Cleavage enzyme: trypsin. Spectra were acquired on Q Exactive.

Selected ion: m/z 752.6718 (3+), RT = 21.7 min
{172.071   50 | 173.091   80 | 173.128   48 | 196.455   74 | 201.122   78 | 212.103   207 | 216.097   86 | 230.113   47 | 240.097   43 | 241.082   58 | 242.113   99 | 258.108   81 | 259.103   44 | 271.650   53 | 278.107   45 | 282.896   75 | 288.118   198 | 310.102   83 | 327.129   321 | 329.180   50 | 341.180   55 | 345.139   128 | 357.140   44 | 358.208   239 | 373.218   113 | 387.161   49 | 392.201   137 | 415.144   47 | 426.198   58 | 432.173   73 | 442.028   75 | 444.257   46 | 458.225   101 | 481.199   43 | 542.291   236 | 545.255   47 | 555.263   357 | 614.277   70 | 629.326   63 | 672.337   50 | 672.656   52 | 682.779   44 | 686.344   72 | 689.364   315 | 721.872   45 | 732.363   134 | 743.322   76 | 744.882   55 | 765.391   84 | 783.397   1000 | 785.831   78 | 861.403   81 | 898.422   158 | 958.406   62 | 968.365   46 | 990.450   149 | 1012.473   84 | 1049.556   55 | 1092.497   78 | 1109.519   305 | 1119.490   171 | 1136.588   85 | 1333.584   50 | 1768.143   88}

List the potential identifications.
LSQESSEQSGNPNDPGSPSPNK
Estimated confidence: confident, 99%

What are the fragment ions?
[(172.071, "int. GN"), (173.128, "a(2)+"), (201.122, "b(2)+"), (212.103, "int. NP"), (216.097, "int. SQ"), (230.113, "int. QE-CO"), (240.097, "int. QE-H2O"), (242.113, "int. PGS"), (258.108, "int. QE"), (259.103, "int. SGN"), (271.650, "y(5)++"), (327.129, "int. PND"), (329.180, "b(3)+"), (341.180, "y(3)-NH3+"), (345.139, "int. SQE"), (357.140, "int. DPGS"), (358.208, "y(3)+"), (387.161, "int. QSGN"), (392.201, "y(8)++"), (426.198, "int. PGSPS"), (432.173, "int. SQES"), (458.225, "b(4)+"), (481.199, "int. PNDPG"), (542.291, "y(5)+"), (545.255, "b(5)+"), (555.263, "y(11)++"), (614.277, "b(6)-H2O+"), (629.326, "y(6)+"), (686.344, "y(7)+"), (743.322, "b(7)-H2O+"), (765.391, "y(8)-H2O+"), (783.397, "y(8)+"), (898.422, "y(9)+"), (958.406, "b(9)-H2O+"), (1012.473, "y(10)+"), (1092.497, "y(11)-NH3+"), (1109.519, "y(11)+")]

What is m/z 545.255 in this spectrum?
m/z: 545.255 | Ion: b(5)+ | Description: the first 5 residues (LSQES), charge 1+